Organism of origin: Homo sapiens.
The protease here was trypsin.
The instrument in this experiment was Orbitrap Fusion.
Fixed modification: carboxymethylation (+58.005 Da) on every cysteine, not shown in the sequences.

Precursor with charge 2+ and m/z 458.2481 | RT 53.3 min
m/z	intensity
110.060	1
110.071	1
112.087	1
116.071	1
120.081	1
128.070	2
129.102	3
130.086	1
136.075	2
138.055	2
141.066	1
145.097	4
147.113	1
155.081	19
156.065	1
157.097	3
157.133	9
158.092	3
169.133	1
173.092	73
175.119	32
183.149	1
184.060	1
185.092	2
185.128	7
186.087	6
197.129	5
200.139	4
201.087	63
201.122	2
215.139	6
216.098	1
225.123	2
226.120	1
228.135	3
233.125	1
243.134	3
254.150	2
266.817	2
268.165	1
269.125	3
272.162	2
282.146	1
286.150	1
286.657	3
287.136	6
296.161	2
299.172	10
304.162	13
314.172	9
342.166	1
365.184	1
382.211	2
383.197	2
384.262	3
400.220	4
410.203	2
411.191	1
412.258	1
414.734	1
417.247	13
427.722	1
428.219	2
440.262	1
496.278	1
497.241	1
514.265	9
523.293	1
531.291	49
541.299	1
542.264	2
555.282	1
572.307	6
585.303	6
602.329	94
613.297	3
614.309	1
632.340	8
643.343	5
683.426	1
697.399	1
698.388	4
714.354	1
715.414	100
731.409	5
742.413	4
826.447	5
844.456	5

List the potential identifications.
AELANIER
Assignment confidence: 0.99

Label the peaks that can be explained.
112.09 R-NH3 immonium, 157.13 int. LA-CO, 158.09 y1-NH3, 173.09 a2, 175.12 y1, 185.13 int. LA, 186.09 int. AN, 200.14 int. NI-CO, 201.09 b2, 215.14 int. EL-CO, 225.12 int. EL-H2O, 228.14 int. NI, 243.13 int. EL, 286.15 y2-H2O, 287.14 y2-NH3, 296.16 b3-H2O, 299.17 int. LAN, 304.16 y2, 314.17 b3, 400.22 y3-NH3, 412.26 int. LANI, 417.25 y3, 428.22 int. ELAN, 514.27 y4-NH3, 531.29 y4, 585.30 y5-NH3, 602.33 y5, 697.40 y6-H2O, 698.39 y6-NH3, 715.41 y6, 826.45 y7-H2O, 844.46 y7

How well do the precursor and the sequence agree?
From the calculated m/z, 458.2483, an error of -0.5 ppm follows.

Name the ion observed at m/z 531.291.
You are looking at y4 at m/z 531.291, which corresponds to the last 4 residues (NIER), charge 1+.

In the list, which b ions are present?
b2 and b3.